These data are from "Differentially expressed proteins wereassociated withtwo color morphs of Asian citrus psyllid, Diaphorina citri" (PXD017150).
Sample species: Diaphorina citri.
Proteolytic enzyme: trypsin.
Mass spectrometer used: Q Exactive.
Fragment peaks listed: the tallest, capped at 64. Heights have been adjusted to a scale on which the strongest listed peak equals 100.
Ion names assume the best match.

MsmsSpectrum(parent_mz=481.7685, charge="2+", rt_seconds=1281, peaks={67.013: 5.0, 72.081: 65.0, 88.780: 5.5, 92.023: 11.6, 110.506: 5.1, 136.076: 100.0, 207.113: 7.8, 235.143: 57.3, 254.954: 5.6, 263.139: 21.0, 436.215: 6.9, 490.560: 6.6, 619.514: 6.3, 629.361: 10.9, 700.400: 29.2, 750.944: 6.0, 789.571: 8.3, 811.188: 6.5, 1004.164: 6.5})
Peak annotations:
ion	m/z
imm(V)	72.081
imm(Y)	136.076
a2	235.143
b2	263.139
y6	629.361
y7	700.400
Proposed peptide: VYAGPNLTK (0.90)
Mods: none
Monoisotopic mass: 961.5233 Da
Precursor error: -0.9 ppm
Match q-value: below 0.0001
Stretches of unproven order: V1-Y2, G4-K9